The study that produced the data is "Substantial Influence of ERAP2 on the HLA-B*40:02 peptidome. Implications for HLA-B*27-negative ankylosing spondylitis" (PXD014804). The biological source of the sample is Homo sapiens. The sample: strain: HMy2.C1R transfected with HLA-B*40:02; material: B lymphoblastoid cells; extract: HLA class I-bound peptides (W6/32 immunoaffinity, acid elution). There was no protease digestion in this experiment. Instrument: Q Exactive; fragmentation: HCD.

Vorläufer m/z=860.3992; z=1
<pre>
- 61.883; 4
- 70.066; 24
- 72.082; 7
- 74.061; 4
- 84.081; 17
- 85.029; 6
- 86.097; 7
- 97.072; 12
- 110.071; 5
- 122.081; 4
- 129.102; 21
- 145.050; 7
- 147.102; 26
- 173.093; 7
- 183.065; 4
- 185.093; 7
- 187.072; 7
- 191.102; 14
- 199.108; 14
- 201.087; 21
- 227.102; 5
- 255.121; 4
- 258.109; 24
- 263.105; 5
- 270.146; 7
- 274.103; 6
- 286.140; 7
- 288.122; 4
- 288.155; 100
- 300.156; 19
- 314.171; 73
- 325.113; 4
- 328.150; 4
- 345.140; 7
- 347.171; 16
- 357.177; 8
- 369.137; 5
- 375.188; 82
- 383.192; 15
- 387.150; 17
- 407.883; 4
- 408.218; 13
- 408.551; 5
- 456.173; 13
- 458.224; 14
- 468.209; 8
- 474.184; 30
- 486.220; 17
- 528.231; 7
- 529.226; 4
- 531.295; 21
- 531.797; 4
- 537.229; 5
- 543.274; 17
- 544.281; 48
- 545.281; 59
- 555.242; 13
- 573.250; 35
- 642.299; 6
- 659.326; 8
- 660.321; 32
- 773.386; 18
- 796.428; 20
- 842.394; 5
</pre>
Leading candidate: GEAEVSPTA
Match confidence: secure
Mods: none; Chemical formula: C35H57N9O16; Theoretical neutral mass: 859.3923 Da; Precursor error: -0.5 ppm; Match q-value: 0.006; Protein's organism: Homo sapiens; Order not shown by the fragments: G1-E2, T8-A9
Annotation: 70.07 immonium P | 72.08 immonium V | 74.06 immonium T | 173.09 y2-H2O | 187.07 b2 | 191.10 y2 | 258.11 b3 | 270.15 y3-H2O | 286.14 int. SPT | 288.16 y3 | 300.16 int. AEV | 357.18 y4-H2O | 369.14 b4-H2O | 375.19 y4 | 387.15 b4 | 458.22 a5 | 468.21 b5-H2O | 486.22 b5 | 555.24 b6-H2O | 573.25 b6 | 842.39 precursor-H2O